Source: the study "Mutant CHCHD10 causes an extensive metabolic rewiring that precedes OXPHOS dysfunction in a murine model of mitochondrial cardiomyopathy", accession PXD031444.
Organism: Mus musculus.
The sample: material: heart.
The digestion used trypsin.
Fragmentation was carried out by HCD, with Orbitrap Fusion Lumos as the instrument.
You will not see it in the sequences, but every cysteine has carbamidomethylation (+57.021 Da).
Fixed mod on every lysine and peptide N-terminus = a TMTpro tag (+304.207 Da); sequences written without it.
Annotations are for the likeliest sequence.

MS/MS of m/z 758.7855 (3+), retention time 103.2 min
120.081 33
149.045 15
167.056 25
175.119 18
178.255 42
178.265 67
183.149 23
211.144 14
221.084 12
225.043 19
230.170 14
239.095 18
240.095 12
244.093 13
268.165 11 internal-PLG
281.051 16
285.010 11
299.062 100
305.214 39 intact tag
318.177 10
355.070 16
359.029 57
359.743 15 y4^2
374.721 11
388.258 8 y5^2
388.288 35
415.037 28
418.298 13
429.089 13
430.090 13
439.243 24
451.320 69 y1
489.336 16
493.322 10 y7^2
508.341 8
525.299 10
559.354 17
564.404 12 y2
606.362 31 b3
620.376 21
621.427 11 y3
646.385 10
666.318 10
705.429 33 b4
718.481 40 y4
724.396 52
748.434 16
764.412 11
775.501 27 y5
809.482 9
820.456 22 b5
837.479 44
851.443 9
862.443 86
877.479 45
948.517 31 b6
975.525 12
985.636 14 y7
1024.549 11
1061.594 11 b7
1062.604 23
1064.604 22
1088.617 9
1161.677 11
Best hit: MGLVDQLVEPLGPGIK
Confidence: almost certain
Modified residues: only the fixed ones
Formula: C91[13C]14H178N20[15N]4O28S
Theoretical neutral mass: 2273.3314 Da
Intensity explained: 25%
Bonds covered: 11 of 15
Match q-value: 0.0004
Order not shown by the fragments: M1-L3, V8-E9, P10-L11